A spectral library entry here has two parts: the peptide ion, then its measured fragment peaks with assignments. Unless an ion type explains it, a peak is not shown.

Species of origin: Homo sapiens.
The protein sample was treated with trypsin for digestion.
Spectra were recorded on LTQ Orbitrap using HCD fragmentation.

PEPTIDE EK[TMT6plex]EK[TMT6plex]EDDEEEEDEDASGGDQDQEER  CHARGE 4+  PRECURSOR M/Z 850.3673
102.054 22 a1
175.119 34 y1
227.066 20 int. ED-18
230.170 8 tag ion
241.081 15 int. EE-18
245.076 29 int. ED
259.092 14 int. EE
304.161 31 y2
360.103 19 int. EDD
433.204 25 y3
530.934 7 b9^3
544.236 13 y4-17
561.263 46 y4
573.948 25 b10^3
609.342 28 b6^2
616.963 15 b11^3
655.304 68 b12^3
666.855 48 b7^2
676.287 44 y5
722.369 7 b8-18^2
731.378 36 b8^2
736.660 38 b14^3
760.337 7 b15^3
786.889 19 b9-18^2
787.319 22 y6-17
795.897 65 b9^2
804.346 52 y6
860.418 66 b10^2
919.373 15 y7
924.939 28 b11^2
973.449 15 b12-18^2
976.395 61 y8
982.453 64 b12^2
1033.415 100 y9
1046.976 8 b13^2
1095.481 6 b14-18^2
1104.484 35 b14^2
1120.446 89 y10
1191.479 15 y11
1306.511 15 y12
Confidence: 0.98